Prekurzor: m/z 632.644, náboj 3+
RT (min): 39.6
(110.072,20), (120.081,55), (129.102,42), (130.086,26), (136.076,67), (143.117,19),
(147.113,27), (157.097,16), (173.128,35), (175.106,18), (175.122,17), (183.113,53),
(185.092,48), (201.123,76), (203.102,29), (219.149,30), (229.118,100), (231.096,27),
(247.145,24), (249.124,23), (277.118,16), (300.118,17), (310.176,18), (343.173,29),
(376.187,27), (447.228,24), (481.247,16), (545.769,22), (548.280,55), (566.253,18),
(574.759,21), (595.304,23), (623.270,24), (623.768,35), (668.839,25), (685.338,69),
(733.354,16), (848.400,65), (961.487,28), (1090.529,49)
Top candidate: LDTTEFVELYHTSGQR (99%)
PTMs: none
Formula: C83H126N22O29
Source protein: Uncharacterized protein si:ch211-183d21.1 (si:ch211-183d21.1, A0A1S3NFZ3)
Protein positions: 43-58
Order taken from the database: L1-D2, S13-Q15
Peak annotations:
(110.072,20) <imm(H)>, (120.081,55) <imm(F)>, (129.102,42) <?>, (130.086,26) <?>, (136.076,67) <imm(Y)>, (143.117,19) <?>,
(147.113,27) <?>, (157.097,16) <?>, (173.128,35) <?>, (175.106,18) <?>, (175.122,17) <y1>, (183.113,53) <?>,
(185.092,48) <int TT-H2O>, (201.123,76) <a2>, (203.102,29) <int TT>, (219.149,30) <int FV-CO>, (229.118,100) <b2>, (231.096,27) <int TE>,
(247.145,24) <int FV>, (249.124,23) <int EF-CO>, (277.118,16) <int EF>, (300.118,17) <?>, (310.176,18) <?>, (343.173,29) <y6^2>,
(376.187,27) <int EFV>, (447.228,24) <y4>, (481.247,16) <y8^2>, (545.769,22) <y9^2>, (548.280,55) <y5>, (566.253,18) <?>,
(574.759,21) <?>, (595.304,23) <y10^2>, (623.270,24) <?>, (623.768,35) <?>, (668.839,25) <y11^2>, (685.338,69) <y6>,
(733.354,16) <y12^2>, (848.400,65) <y7>, (961.487,28) <y8>, (1090.529,49) <y9>

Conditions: The analysed material came from Salmo salar. Sample details: material: blood serum. Proteins were subjected to digestion with trypsin. MS2 spectra: HCD, acquired on Q Exactive.